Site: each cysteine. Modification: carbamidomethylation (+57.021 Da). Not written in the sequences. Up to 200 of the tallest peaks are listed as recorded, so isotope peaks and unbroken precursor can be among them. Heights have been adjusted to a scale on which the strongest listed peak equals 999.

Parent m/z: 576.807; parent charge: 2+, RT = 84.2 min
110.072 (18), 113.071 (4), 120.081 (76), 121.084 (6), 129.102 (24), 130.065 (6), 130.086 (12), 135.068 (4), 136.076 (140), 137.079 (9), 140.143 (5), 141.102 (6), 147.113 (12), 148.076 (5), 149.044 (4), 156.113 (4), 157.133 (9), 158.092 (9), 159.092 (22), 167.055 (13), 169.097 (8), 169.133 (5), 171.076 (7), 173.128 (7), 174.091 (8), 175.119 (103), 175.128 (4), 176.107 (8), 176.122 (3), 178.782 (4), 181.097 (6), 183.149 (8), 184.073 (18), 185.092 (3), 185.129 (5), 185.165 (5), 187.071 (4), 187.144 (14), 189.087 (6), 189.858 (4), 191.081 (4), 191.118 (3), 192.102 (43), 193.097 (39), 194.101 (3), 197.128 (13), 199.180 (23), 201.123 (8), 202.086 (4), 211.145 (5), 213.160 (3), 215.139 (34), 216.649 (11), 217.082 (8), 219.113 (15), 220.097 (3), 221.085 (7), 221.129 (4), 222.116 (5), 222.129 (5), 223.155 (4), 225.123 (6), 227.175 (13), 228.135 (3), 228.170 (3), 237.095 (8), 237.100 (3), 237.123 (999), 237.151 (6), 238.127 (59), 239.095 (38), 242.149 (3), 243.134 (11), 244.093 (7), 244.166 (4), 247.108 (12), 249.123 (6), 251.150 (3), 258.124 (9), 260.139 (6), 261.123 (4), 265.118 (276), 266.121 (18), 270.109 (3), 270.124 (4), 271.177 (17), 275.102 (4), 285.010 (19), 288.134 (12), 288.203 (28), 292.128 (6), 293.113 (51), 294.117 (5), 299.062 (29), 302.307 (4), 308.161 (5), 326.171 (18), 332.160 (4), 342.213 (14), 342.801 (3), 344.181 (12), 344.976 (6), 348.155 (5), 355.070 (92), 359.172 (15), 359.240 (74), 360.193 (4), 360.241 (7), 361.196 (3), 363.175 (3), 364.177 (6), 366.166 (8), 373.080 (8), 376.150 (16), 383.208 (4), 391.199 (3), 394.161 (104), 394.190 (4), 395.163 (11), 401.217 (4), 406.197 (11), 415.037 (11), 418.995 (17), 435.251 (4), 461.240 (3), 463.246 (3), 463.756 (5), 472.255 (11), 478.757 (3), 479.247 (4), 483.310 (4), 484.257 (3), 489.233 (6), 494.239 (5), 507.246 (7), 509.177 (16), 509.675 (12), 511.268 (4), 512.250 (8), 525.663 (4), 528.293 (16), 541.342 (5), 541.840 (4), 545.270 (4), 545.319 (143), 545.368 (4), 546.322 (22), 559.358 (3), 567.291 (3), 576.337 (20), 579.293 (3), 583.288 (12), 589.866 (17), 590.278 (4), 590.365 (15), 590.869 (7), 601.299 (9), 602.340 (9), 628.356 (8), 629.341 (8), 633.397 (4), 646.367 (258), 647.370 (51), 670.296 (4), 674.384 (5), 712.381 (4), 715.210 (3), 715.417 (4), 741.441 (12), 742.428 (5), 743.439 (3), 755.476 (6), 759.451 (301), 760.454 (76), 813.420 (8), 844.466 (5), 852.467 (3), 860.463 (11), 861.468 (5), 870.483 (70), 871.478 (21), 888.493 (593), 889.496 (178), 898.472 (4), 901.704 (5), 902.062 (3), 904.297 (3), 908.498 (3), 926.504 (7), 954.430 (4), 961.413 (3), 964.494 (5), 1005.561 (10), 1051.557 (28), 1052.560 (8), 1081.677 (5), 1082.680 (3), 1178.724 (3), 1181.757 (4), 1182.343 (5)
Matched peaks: 175.119 = y1 +R, 288.203 = y2 +I, 359.240 = y3 +A, 545.319 = y4 +W, 646.367 = y5 +T, 759.451 = y6 +L, 888.493 = y7 +E, 1051.557 = y8 +Y, 265.118 = b2 +TY, 394.161 = b3 +E, 507.246 = b4 +L, 158.092 = y1-NH3, 271.177 = y2-NH3, 342.213 = y3-NH3, 528.293 = y4-NH3, 628.356 = y5-H2O, 629.341 = y5-NH3, 741.441 = y6-H2O, 742.428 = y6-NH3, 870.483 = y7-H2O, 247.108 = b2-H2O, 376.150 = b3-H2O, 489.233 = b4-H2O, 590.278 = b5-H2O, 237.123 = a2, 366.166 = a3, 479.247 = a4, 157.133 = internal-AI-CO, 185.129 = internal-AI, 187.144 = internal-LT-CO, 197.128 = internal-LT-H2O, 215.139 = internal-LT, 225.123 = internal-EL-H2O, 243.134 = internal-EL, 258.124 = internal-WA, 260.139 = internal-TW-CO, 270.124 = internal-TW-H2O, 275.102 = internal-YE-H2O, 288.134 = internal-TW, 293.113 = internal-YE, 326.171 = internal-ELT-H2O, 344.181 = internal-ELT, 359.172 = internal-TWA, 383.208 = internal-LTW-H2O, 401.217 = internal-LTW, 406.197 = internal-YEL, 472.255 = internal-LTWA, 136.076 = Imm-Y, 159.092 = Imm-W, 137.079 = Imm-Y+i, 176.122 = y1+i, 238.127 = a2+i, 266.121 = b2+i, 294.117 = internal-YE+i, 360.241 = y3+i, 395.163 = b3+i, 546.322 = y4+i, 647.370 = y5+i, 760.454 = y6+i, 871.478 = y7-H2O+i, 889.496 = y7+i, 1052.560 = y8+i
Top candidate: TYELTWAIR
Posterior probability: 0.99
Next best: -
Modifications: none
Share of listed intensity explained: 78%
Source protein: Nad binding dehydrogenase (A0A0F7SR85)
Residues: 458-466
Species: Phaffia rhodozyma
Precursor neutral mass: 1151.599 Da
Stretches of unproven order: none

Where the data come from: Species of origin: Phaffia rhodozyma. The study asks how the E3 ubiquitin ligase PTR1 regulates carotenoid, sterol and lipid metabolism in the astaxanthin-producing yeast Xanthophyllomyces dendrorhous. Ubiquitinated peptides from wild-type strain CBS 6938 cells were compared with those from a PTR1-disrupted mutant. Sample details: strain: CBS 6938; genotype: wild type; material: cells; time: 12 h culture; extract: K-ε-GG ubiquitin remnant peptide enrichment. Proteolytic enzyme: trypsin. MS instrument: Q Exactive HF-X | fragmentation: HCD.